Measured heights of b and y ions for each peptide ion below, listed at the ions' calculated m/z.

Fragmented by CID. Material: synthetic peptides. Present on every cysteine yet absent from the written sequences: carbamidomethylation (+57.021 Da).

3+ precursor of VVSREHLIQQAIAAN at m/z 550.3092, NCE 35
204.098	3	y_2
275.135	4	y_3
459.256	4	y_5
631.354	6	b_11++
687.896	28	b_12++
723.415	34	b_13++
758.933	100	b_14++

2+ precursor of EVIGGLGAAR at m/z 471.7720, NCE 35
175.119	6	y_1
229.118	19	b_2
246.156	16	y_2
317.193	11	y_3
342.202	9	b_3
357.716	95	y_8++
374.215	100	y_4
399.224	4	b_4
407.251	2	y_9++
456.245	5	b_5
487.299	16	y_5
544.320	27	y_6
569.329	10	b_6
601.342	75	y_7
626.351	2	b_7
697.388	2	b_8
714.426	40	y_8
768.425	2	b_9

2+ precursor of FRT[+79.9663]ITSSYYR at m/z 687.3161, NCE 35
304.177	25	b_2
338.182	8	y_2
388.682	10	y_6++
445.224	1	y_7++
485.191	29	b_3
501.246	26	y_3
518.729	2	b_8++
535.731	2	y_8++
588.278	22	y_4
598.275	3	b_4
600.260	4	b_9++
613.782	16	y_9++
675.310	31	y_5
699.323	2	b_5
776.357	74	y_6
786.355	4	b_6
873.387	2	b_7
889.441	100	y_7
1036.450	4	b_8
1070.455	12	y_8
1199.513	11	b_9
1226.557	2	y_9

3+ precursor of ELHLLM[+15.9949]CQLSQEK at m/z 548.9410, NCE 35
246.127	1	y_4++
276.155	6	y_2
302.669	3	y_5++
303.684	1	b_5++
366.698	1	y_6++
377.202	18	b_6++
380.193	3	b_3
404.214	9	y_3
446.713	17	y_7++
457.217	26	b_7++
491.246	100	y_4
493.277	2	b_4
520.231	19	y_8++
521.246	77	b_8++
576.773	5	y_9++
577.788	40	b_9++
604.330	82	y_5
606.361	8	b_5
621.305	6	b_10++
633.315	2	y_10++
685.334	3	b_11++
701.844	4	y_11++
732.389	17	y_6
749.855	15	b_12++
753.396	8	b_6
892.419	11	y_7
913.427	1	b_7
1041.486	4	b_8

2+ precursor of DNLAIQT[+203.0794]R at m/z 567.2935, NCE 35
175.119	6	y_1
230.077	23	b_2
343.161	51	b_3
414.198	85	b_4
452.759	10	y_6++
479.246	8	y_2
527.282	89	b_5
607.305	100	y_3
655.341	7	b_6
720.389	90	y_4
791.426	64	y_5
904.510	17	y_6

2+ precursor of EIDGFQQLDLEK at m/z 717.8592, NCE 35
243.134	4	b_2
276.155	11	y_2
358.161	2	b_3
389.239	21	y_3
415.182	1	b_4
437.237	3	y_7++
504.266	70	y_4
510.772	4	y_8++
539.282	6	y_9++
562.251	10	b_5
596.796	48	y_10++
617.350	52	y_5
653.338	2	y_11++
690.309	10	b_6
745.409	73	y_6
818.368	7	b_7
873.468	100	y_7
931.452	13	b_8
1020.536	14	y_8
1046.479	11	b_9
1077.557	27	y_9
1159.563	6	b_10
1192.584	46	y_10
1288.606	9	b_11

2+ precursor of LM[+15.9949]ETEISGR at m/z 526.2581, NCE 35
232.140	4	y_2
261.127	17	b_2
319.172	20	y_3
390.169	11	b_3
396.198	1	y_7++
432.257	18	y_4
469.716	21	y_8++
491.217	6	b_4
561.299	15	y_5
620.260	6	b_5
662.347	29	y_6
733.344	6	b_6
791.389	100	y_7
820.376	2	b_7
938.425	3	y_8

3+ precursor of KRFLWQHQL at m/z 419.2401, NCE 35
132.102	8	y_1
260.160	12	y_2
263.143	2	y_4++
356.182	8	y_5++
366.221	18	b_5++
397.219	12	y_3
412.724	2	y_6++
486.259	2	y_7++
498.780	88	b_7++
525.278	22	y_4
545.356	6	b_4
562.809	39	b_8++
564.309	100	y_8++
711.357	10	y_5

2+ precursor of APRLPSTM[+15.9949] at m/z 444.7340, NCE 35
166.053	54	y_1
169.097	3	b_2
267.101	41	y_2
268.171	9	b_5++
325.198	14	b_3
354.133	10	y_3
360.689	1	y_6++
362.211	7	b_7++
409.215	58	y_7++
438.282	59	b_4
451.186	20	y_4
535.335	21	b_5
564.270	13	y_5
622.367	36	b_6
720.371	12	y_6
723.415	100	b_7
817.424	3	y_7